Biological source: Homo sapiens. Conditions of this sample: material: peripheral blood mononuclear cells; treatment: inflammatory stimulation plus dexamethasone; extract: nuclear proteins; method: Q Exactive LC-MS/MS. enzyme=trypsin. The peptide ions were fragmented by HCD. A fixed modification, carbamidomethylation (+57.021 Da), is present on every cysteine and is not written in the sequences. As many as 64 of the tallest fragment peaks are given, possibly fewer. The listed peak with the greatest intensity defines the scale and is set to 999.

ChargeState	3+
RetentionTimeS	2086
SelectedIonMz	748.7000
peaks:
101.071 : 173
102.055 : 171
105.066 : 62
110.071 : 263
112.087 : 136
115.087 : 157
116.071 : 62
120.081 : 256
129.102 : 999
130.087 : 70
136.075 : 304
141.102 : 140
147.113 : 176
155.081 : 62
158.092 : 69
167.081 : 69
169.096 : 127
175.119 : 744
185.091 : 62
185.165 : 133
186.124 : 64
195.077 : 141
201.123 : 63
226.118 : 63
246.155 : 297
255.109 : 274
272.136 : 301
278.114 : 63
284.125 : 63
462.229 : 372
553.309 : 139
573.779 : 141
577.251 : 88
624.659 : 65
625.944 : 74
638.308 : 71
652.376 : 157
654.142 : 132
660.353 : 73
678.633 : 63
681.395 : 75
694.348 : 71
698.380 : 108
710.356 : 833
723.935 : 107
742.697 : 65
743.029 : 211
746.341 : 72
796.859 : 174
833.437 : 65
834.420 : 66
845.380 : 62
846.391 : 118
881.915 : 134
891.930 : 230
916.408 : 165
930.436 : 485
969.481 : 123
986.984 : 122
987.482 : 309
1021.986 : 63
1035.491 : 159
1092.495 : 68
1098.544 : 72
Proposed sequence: DRLPAVTSEEGGVAERDASER
Match confidence: firm
Runners-up: -
Mods: none
Matched intensity: 55%
Protein: Nesprin-2 (SYNE2, Q8WXH0)
Organism: Homo sapiens
Observed mass: 2243.078 Da
Order taken from the database: S8-E9, G11-R16, A18-E20
Labelled peaks:
710.356 → y20^3
175.119 → y1
930.436 → y18^2
462.229 → y4
272.136 → b2
255.109 → b2-NH3
891.930 → b17^2
743.029 → precursor-NH3^3
796.859 → y15^2
102.055 → E immonium
916.408 → y8-NH3
1035.491 → b20^2
652.376 → b6
573.779 → y11^2
141.102 → int PA-CO
553.309 → b5
112.087 → R-NH3 immonium
881.915 → y17^2
169.096 → int PA
986.984 → y19^2
846.391 → y16^2
577.251 → y5
746.341 → y14^2
1098.544 → b10
638.308 → y12^2
158.092 → y1-NH3
834.420 → b16^2
742.697 → precursor-H2O^3
201.123 → int VT
845.380 → y7-NH3